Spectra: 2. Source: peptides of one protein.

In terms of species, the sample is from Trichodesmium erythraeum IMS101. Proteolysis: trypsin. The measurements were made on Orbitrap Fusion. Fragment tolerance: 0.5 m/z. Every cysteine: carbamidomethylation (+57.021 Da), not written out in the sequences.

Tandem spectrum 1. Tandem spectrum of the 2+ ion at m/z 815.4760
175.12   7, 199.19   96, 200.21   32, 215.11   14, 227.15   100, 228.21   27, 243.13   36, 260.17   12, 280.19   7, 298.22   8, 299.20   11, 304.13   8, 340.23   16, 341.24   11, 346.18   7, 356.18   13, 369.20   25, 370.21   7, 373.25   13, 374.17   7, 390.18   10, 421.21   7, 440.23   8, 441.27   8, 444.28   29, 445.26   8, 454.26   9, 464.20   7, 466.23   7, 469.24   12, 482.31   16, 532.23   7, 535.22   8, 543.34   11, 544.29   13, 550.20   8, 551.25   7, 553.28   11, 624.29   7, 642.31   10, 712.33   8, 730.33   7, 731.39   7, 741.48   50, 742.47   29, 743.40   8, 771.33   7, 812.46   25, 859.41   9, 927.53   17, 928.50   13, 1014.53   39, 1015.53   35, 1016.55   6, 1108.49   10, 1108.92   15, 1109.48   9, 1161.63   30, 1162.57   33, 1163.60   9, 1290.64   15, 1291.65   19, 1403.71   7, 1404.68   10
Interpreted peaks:
260.17 y2
373.25 y3
444.28 y4
543.34 y5
741.48 y7
812.46 y8
927.53 y9
464.20 y9++
1014.53 y10
1161.63 y11
1290.64 y12
1403.71 y13
227.15 b2
340.23 b3
469.24 b4
243.13 y2-NH3
356.18 y3-NH3
199.19 a2
441.27 a4
445.26 y4 iso1
742.47 y7 iso1
Putative IDs: {"IIIEFSDAPTVAILK": 0.99}

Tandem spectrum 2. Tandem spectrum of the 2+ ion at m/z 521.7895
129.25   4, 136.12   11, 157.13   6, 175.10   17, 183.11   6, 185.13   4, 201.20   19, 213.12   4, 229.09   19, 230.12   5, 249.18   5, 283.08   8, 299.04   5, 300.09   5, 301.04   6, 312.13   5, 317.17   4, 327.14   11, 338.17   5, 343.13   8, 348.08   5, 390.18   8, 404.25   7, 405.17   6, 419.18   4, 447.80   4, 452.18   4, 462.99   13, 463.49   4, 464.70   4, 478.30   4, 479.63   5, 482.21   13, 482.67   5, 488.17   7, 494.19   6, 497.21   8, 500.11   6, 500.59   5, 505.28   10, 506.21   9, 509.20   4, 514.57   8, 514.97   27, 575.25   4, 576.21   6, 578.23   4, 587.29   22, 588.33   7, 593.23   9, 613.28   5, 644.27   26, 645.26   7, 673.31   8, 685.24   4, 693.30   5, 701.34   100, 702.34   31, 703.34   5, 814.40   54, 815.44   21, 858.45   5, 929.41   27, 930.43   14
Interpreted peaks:
175.10 y1
419.18 y3
587.29 y5
644.27 y6
701.34 y7
814.40 y8
929.41 y9
229.09 b2
157.13 y1-H2O
588.33 y5 iso1
645.26 y6 iso1
702.34 y7 iso1
815.44 y8 iso1
930.43 y9 iso1
Putative IDs: {"IDIGGPAMLR": 0.99}

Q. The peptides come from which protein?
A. Bifunctional purine biosynthesis protein PurH (purH, Q116T4).

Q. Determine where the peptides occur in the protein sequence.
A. IDIGGPAMLR (124-133), IIIEFSDAPTVAILK (266-280).

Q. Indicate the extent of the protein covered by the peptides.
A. 5% of the sequence (25 out of 517 residues).